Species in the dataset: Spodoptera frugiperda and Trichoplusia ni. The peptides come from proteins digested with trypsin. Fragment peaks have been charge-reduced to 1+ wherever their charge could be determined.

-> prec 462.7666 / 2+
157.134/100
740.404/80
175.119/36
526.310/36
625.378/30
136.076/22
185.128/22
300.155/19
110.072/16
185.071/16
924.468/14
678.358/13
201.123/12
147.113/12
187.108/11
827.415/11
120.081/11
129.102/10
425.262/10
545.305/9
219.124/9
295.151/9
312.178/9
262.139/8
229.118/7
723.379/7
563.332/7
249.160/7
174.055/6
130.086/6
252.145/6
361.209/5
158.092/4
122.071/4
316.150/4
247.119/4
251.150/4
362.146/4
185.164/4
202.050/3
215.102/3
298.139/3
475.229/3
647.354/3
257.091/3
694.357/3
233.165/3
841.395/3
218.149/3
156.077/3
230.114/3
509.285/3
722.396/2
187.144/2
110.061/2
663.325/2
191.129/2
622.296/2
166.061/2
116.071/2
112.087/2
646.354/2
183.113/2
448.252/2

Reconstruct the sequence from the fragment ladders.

Precursor: m/z 462.7666; charge: 2+; neutral mass: 923.519 Da.

The y ions, taken from the C-terminus, build up from water plus a proton (19.018):
y1 175.119: +156.101 = R
y2 312.178: +137.059 = H
y3 425.262: +113.084 = L/I
y4 526.310: +101.048 = T
y5 625.378: +99.068 = V
y6 740.404: +115.026 = D
Subtracting the last y ion from MH+: 184.12 = a gap consistent with A + L/I

b series, reading in from the N-terminus, initial value a proton (1.007):
b2 185.128: +184.121 = a gap consistent with A + L/I
b3 300.155: +115.027 = D

Partial sequence: [184.121]DVTLHR. L = Leu or Ile.

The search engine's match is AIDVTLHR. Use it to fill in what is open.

- AI: calculated 184.121, observed 184.121
The peptide's calculated mass is 923.519 Da.

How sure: secure, 99%
Annotation:
  110.072 immonium H
  112.087 immonium R-NH3
  157.134 a2
  158.092 y1-NH3
  175.119 y1
  183.113 int(VT-H2O)
  185.128 b2
  187.108 int(DV-CO)
  201.123 int(VT)
  215.102 int(DV)
  229.118 int(ID)
  251.150 int(LH)
  295.151 y2-NH3
  298.139 int(DVT-H2O)
  300.155 b3
  312.178 y2
  316.150 int(DVT)
  425.262 y3
  509.285 y4-NH3
  526.310 y4
  625.378 y5
  722.396 y6-H2O
  723.379 y6-NH3
  740.404 y6